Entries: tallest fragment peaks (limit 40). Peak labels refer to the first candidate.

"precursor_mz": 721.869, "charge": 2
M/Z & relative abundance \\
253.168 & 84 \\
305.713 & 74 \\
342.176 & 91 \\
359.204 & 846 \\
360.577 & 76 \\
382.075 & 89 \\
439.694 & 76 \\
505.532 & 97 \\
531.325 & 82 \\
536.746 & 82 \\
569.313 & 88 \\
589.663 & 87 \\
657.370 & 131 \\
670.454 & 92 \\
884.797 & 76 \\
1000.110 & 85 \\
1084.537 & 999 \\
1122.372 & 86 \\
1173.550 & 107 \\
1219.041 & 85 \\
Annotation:
  253.168 b2-NH3
  342.176 y3-NH3
  359.204 y3
  1084.537 b12
  1173.550 y13
Shortlist:
1. LRAPGSVGGSSDPSR	about even
Precursor neutral mass: 1441.723 Da

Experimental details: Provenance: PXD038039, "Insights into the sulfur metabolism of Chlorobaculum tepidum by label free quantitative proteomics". Origin (species): Chlorobaculum tepidum TLS. Sample details: material: whole cell lysate; time: 40 hours post incubation. Protein cleavage by trypsin. Fragmentation mode: HCD.